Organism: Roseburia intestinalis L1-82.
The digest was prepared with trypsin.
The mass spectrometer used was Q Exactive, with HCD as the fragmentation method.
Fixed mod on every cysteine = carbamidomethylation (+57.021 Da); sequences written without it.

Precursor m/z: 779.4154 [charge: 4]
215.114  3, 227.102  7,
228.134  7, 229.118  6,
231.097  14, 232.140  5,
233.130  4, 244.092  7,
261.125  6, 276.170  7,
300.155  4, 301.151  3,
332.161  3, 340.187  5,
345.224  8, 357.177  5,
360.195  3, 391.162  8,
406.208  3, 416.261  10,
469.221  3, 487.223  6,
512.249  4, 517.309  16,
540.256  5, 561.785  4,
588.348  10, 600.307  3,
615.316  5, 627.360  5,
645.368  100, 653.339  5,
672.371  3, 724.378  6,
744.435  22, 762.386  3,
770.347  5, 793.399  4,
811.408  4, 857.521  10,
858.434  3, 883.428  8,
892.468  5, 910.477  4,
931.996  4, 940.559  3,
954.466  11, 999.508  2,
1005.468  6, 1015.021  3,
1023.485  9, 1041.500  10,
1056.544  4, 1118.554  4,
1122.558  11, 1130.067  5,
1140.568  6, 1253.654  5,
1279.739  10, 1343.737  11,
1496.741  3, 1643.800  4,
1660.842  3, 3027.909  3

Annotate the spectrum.
215.114 y2-NH3; 227.102 EP internal; 228.134 IN internal; 231.097 b2; 232.140 y2; 233.130 PY-CO internal; 244.092 NE internal; 261.125 PY internal; 276.170 FK internal; 300.155 a3; 301.151 GATA internal; 332.161 PYA internal; 340.187 PEI internal; 345.224 y3; 357.177 INE internal; 360.195 M[Oxidation]LV internal; 391.162 NEF internal; 416.261 y4; 469.221 PYAH internal; 487.223 PEIM[Oxidation] internal; 512.249 b10-H2O²⁺; 517.309 y5; 540.256 PYAHA internal; 561.785 b11-H2O²⁺; 588.348 y6; 600.307 PEIM[Oxidation]L internal; 627.360 y7-H2O; 645.368 y7; 653.339 PYAHAL internal; 672.371 y13²⁺; 744.435 y8; 770.347 b7; 857.521 y9; 883.428 b8; 940.559 y10-CH4SO; 954.466 b9; 999.508 b18²⁺; 1023.485 b10-H2O; 1041.500 b10; 1122.558 b11-H2O; 1140.568 b11; 1253.654 b12; 1279.739 y13-CH4SO; 1343.737 y13; 1496.741 b14; 1643.800 b15

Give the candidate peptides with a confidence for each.
1) TEPYAHALASVINEFKPEIM[Oxidation]LVGATAIGR, 0.99

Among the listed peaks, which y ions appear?
y2, y3, y4, y5, y6, y7, y8, y9 and y13.

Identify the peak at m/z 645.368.
m/z 645.368 = y7; the last 7 residues (GATAIGR), charge 1+.